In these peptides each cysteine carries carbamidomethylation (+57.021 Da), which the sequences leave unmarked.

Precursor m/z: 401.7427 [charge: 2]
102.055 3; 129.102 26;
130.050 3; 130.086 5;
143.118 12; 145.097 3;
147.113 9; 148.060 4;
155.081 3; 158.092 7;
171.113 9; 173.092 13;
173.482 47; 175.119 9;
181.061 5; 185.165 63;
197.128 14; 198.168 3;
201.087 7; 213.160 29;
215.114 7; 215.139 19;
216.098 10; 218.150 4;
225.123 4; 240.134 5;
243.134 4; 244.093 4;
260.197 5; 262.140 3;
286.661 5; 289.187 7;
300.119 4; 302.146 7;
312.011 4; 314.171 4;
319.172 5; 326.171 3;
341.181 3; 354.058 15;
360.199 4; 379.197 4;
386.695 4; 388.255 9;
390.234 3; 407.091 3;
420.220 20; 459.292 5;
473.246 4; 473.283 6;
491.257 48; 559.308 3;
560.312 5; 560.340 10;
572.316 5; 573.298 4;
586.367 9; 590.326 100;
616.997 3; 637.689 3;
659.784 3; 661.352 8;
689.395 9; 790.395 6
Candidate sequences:
1) LVVATSGR | very high
Chemical formula: C34H63N11O11
Monoisotopic mass: 801.4709 Da
Intensity explained: 53%
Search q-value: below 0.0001
Protein: Uncharacterized protein (CHLRE_04g215750v5, A0A2K3DTR4)
Residues: 158-165
Taxon: Chlamydomonas reinhardtii
Fragment annotation:
- 590.326: y6
- 185.165: a2
- 491.257: y5
- 213.160: b2
- 420.220: y4
- 173.092: internal-AT
- 143.118: internal-VA-CO
- 171.113: internal-VA
- 175.119: y1
- 689.395: y7
- 215.114: y2-NH3
- 302.146: y3-NH3
- 158.092: y1-NH3
- 286.661: y6-H2O++
- 572.316: y6-H2O
- 319.172: y3
- 473.246: y5-H2O
- 573.298: y6-NH3
- 145.097: internal-AT-CO
- 155.081: internal-AT-H2O

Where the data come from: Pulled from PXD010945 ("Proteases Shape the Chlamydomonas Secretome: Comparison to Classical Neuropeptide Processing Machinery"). Material from Chlamydomonas reinhardtii was analysed. Recorded for this sample: material: soluble secretome of mating gametes; extract: SDS-PAGE gel slice, tryptic digest. Enzyme: trypsin. The instrument was Orbitrap Fusion, and the fragmentation method was HCD.